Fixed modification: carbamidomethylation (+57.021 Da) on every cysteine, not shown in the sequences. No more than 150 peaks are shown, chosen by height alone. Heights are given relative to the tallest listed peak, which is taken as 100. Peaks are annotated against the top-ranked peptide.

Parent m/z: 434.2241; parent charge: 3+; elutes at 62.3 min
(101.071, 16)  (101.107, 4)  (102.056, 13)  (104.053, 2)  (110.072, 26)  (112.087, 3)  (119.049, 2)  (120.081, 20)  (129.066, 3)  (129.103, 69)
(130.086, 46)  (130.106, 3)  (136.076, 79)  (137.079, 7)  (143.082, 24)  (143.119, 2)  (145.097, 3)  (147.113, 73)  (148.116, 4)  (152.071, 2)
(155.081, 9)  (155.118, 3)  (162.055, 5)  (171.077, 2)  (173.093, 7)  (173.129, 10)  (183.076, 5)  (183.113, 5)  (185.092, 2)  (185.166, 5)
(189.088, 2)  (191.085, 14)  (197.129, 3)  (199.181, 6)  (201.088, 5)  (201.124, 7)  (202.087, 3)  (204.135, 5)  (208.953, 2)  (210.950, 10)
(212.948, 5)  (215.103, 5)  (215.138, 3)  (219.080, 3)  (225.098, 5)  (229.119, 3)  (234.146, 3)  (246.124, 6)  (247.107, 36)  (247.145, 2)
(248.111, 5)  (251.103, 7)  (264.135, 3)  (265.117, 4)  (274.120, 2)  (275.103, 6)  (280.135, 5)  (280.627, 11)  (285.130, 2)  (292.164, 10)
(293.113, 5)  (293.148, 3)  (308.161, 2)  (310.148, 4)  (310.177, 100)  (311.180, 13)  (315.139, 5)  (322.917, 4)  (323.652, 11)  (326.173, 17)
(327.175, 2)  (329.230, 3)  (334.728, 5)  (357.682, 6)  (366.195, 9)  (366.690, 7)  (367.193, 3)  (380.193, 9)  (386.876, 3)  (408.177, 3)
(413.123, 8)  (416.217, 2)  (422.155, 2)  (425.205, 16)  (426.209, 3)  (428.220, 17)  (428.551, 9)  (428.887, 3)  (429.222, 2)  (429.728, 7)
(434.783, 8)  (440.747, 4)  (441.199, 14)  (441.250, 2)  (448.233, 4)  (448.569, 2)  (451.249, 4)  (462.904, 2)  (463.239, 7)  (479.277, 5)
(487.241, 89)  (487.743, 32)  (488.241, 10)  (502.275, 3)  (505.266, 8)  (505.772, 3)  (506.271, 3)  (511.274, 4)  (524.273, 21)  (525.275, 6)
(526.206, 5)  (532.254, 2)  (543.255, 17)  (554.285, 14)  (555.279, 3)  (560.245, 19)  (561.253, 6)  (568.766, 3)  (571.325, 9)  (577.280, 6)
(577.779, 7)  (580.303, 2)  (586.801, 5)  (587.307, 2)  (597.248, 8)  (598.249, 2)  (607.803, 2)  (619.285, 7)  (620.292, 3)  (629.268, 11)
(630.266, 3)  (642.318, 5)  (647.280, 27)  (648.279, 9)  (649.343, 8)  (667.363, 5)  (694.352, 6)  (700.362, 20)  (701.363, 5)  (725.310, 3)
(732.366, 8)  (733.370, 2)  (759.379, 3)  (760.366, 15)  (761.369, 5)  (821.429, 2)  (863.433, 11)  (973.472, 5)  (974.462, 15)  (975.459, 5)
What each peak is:
ion	m/z
y1 +K	147.113
y2 +Y	310.177
y3 +D	425.205
y4 +V	524.273
y7++ +RSI	440.747
y8++ +E	505.266
y9++ +Y	586.801
b9++	577.779
y1-H2O	129.103
y1-NH3	130.086
y2-H2O	292.164
y2-NH3	293.148
y3-NH3	408.177
b2-H2O	274.120
b2-NH3	275.103
b4-NH3	560.245
b4-H2O++	280.135
b4-NH3++	280.627
b5-NH3	647.280
b5-H2O++	323.652
b6-H2O	759.379
b6-NH3	760.366
b6-H2O++	380.193
b7-H2O++	429.728
b8-H2O	973.472
b8-NH3	974.462
b8-H2O++	487.241
a1	101.071
a2	264.135
precursor-H2O+++	428.220
internal-SI-CO	173.129
internal-SI-H2O	183.113
internal-SI	201.124
internal-VD	215.103
internal-YE-CO	265.117
internal-YE	293.113
imm K	101.107
imm E	102.056
imm R-NH3	112.087
imm Y	136.076
y1-H2O isotope	130.106
imm Y isotope	137.079
y1 isotope	148.116
y2 isotope	311.180
y3 isotope	426.209
precursor-H2O+++ isotope	428.551
precursor-H2O+++ 2nd isotope	428.887
precursor-H2O+++ 3rd isotope	429.222
y7++ isotope	441.250
b8-H2O++ isotope	487.743
b8-H2O++ 2nd isotope	488.241
y8++ isotope	505.772
y8++ 2nd isotope	506.271
y4 isotope	525.275
b4-NH3 isotope	561.253
y9++ isotope	587.307
b5-NH3 isotope	648.279
b6-NH3 isotope	761.369
b8-NH3 isotope	975.459
Proposed sequence: QYERSIVDYK
Confidence: 99%
PTMs: none; Chemical formula: C58H89N15O19; Monoisotopic mass: 1299.6459 Da; Backbone bonds with an ion: 7 of 9; Protein match: Alpha-actinin-4 (ACTN4, O43707); Residues: 692-701; Taxon: Homo sapiens; Measured neutral mass: 1299.650 Da

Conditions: The sample was sourced from Homo sapiens. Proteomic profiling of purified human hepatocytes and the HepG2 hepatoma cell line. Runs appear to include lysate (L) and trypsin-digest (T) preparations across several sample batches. Conditions of this sample: method: Q Exactive, LC-MS/MS. The sample was digested using trypsin. Fragmentation type: HCD.